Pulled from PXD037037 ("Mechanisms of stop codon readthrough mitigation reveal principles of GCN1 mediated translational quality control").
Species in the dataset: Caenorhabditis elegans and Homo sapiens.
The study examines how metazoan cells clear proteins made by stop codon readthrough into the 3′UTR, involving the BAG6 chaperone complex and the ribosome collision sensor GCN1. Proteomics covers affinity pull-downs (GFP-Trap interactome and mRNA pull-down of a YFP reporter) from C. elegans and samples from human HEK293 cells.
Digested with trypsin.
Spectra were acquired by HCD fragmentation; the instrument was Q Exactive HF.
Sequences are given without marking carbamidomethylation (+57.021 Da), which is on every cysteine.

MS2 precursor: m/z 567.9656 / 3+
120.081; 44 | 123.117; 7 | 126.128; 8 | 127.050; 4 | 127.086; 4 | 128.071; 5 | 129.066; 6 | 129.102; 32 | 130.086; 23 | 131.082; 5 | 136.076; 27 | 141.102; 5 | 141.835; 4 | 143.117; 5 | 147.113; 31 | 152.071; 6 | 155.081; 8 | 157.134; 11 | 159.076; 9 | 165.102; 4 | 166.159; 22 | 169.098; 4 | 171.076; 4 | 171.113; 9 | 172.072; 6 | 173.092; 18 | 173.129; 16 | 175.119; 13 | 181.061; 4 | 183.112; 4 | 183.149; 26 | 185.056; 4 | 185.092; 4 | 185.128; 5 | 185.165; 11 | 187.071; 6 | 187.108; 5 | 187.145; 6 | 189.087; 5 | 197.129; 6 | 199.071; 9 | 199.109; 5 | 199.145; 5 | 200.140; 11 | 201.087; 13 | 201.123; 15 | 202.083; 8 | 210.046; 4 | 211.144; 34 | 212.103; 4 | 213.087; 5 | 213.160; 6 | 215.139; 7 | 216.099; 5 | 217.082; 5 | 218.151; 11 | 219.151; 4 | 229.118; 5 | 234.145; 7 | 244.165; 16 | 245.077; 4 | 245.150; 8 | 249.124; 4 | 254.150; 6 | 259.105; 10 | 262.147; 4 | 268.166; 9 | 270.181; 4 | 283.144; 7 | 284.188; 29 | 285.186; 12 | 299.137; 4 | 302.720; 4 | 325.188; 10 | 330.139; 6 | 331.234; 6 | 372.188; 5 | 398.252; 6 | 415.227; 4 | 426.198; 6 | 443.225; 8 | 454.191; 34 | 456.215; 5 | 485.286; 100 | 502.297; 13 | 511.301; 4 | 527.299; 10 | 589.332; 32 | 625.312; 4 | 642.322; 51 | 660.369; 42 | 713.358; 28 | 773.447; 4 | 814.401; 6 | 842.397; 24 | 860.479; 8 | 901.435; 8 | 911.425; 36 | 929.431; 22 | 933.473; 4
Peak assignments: 147.113 is y1 +K, 218.151 is y2 +A, 331.234 is y3 +L, 502.297 is y5 +GN, 589.332 is y6 +S, 660.369 is y7 +A, 773.447 is y8 +L, 860.479 is y9 +S, 398.252 is b3 +RQI, 527.299 is b4 +E, 642.322 is b5 +D, 713.358 is b6 +A, 842.397 is b7 +E, 929.431 is b8 +S, 129.102 is y1-H2O, 130.086 is y1-NH3, 200.140 is y2-H2O, 201.123 is y2-NH3, 911.425 is b8-H2O, 456.215 is b8-H2O++, 814.401 is a7, 901.435 is a8, 216.099 is int ASG, 259.105 is int SGN, 330.139 is int ASGN, 372.188 is int SGNL
Call: RQIEDAESLASGNLAK [near certain]
Mods: none
Elemental formula: C70H120N22O27
Theoretical neutral mass: 1700.8693 Da
Cleavages seen: 12 of 15
Measured neutral mass: 1700.875 Da
Residues the ladder does not order: R1-I3, G12-N13